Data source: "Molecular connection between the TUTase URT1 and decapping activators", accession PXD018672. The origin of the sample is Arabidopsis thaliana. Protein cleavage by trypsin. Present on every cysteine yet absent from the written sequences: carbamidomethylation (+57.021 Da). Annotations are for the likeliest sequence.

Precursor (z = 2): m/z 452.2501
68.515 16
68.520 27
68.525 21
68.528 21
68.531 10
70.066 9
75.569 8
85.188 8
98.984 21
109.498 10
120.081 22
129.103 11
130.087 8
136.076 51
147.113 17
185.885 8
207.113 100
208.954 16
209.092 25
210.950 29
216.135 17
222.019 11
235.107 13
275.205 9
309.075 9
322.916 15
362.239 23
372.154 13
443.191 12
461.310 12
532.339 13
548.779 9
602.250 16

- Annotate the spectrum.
  136.076 Y immonium, 209.092 b2, 362.239 y3, 147.113 y1, 532.339 y5, 372.154 b3, 461.310 y4, 443.191 b4, 129.103 y1-H2O, 70.066 P immonium, 275.205 y2, 130.087 y1-NH3

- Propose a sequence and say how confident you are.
  (-17.03)-QPYAVSKK
Match probability: 0.99
Could also be: none close

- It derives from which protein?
  Large ribosomal subunit protein uL4y (RPL4D, P49691), residues 56 to 63 (shared; other genes: 6).

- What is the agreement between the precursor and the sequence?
  The error is -0.6 ppm relative to the theoretical m/z of 452.2504.

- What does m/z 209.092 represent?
  m/z 209.092 is b2: the first 2 residues (QP), charge 1+.